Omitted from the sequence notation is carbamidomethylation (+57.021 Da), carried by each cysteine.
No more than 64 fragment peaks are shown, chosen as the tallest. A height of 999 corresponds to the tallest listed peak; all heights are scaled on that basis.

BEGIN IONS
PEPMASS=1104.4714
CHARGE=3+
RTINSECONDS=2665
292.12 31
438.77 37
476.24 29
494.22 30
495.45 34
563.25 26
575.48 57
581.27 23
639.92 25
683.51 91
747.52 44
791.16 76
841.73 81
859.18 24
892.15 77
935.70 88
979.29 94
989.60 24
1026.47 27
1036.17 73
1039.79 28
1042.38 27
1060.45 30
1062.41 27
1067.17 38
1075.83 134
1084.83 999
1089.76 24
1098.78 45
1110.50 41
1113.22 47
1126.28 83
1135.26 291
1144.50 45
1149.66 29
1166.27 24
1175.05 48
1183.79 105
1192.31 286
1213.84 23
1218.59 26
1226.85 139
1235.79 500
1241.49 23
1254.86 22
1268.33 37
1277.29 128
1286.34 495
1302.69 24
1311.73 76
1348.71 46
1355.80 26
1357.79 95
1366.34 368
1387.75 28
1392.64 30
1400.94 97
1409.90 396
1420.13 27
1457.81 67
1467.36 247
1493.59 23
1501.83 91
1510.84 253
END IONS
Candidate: SGFSDSCTSNTPNSSTTSQSECLSSEELRR
How sure: near certain, 99%
Alternative assignments: none close
Modifications: only the fixed ones | Theoretical neutral mass: 3310.3950 Da | Share of listed intensity explained: 84% | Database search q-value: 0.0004 | From protein: ubiquitinyl hydrolase 1 (ATXN3, A0A6J0UF89) | Position in protein: 285-314 | Organism: Pogona vitticeps | Residues whose order the peaks leave open: S1-F3, T17-S18, S24-R30
Identified fragments: 438.77 -> y7^2; 989.60 -> y8; 495.45 -> y8^2; 1149.66 -> y9; 575.48 -> y9^2; 639.92 -> y10^2; 683.51 -> y11^2; 1493.59 -> y12; 747.52 -> y12^2; 841.73 -> y14^2; 892.15 -> y15^2; 935.70 -> y16^2; 979.29 -> y17^2; 1036.17 -> y18^2; 1084.83 -> y19^2; 1135.26 -> y20^2; 1192.31 -> y21^2; 1235.79 -> y22^2; 1286.34 -> y23^2; 1366.34 -> y24^2; 1409.90 -> y25^2; 1467.36 -> y26^2; 1510.84 -> y27^2; 292.12 -> b3; 494.22 -> b5; 581.27 -> b6; 1144.50 -> b11; 1241.49 -> b12; 1218.59 -> b23^2; 1348.71 -> y11-NH3; 1226.85 -> y22-H2O^2; 1277.29 -> y23-H2O^2; 1501.83 -> y27-H2O^2; 476.24 -> b5-H2O; 563.25 -> b6-H2O; 1075.83 -> y29^3 or y19-H2O^2; 1126.28 -> y20-H2O^2 or b11-H2O; 1400.94 -> y25-H2O^2 or y25-NH3^2

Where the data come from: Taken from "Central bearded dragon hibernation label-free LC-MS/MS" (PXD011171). The sample comes from Pogona vitticeps. The study profiles transcriptome and proteome changes across the hibernation season in a reptile, the central bearded dragon. Brain, heart and skeletal muscle were taken from three male animals per time point; proteomics compared late hibernation with 2 months post-arousal using label-free quantification. The enzyme used for digestion was trypsin. Data acquired on Orbitrap Fusion Lumos. The fragment scans are low resolution (about ±0.5 m/z).